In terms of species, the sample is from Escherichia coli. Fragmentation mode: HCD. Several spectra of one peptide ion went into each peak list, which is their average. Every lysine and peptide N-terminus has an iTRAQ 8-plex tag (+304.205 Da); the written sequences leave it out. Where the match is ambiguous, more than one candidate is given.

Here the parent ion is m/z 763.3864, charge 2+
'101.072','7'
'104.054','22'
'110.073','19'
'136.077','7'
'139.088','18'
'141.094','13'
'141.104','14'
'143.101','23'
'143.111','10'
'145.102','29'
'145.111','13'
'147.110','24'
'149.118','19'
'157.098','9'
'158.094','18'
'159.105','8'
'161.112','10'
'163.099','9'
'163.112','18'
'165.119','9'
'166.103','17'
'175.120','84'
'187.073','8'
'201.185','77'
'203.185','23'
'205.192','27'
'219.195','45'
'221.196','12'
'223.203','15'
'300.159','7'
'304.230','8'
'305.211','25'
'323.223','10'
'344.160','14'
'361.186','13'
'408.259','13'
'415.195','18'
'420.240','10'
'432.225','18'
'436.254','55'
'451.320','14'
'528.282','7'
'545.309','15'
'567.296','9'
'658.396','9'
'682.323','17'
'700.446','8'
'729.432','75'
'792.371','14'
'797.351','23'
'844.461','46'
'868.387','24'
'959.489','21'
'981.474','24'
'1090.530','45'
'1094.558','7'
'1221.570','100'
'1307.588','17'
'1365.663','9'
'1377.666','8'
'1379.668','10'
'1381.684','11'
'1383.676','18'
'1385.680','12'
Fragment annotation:
y1 175.120
y7 729.432
b1 436.254
y8 844.461
y10 1090.530
cleaved tag 305.211
b5 868.387
b6 981.474
b4 797.351
immonium M 104.054
y9 959.489
y1-NH3 158.094
y4 432.225
y4-NH3 415.195
b3 682.323
y5 545.309
y3-NH3 344.160
a1 408.259
y3 361.186
y6 658.396
b2 567.296
internal DA 187.073
internal DAL 300.159
b7 1094.558
y5-NH3 528.282
Peptide matches:
#1 MMDDALLAGER (prob. 0.99)
Modifications: only the fixed ones
Elemental formula: C56[13C]7H108N17[15N]O21S2
Calculated mass: 1524.7583 Da
Backbone bonds with an ion: 9 of 10
Protein match: Glutamate/aspartate import solute-binding protein (gltI, P37902)
Protein positions: 203-213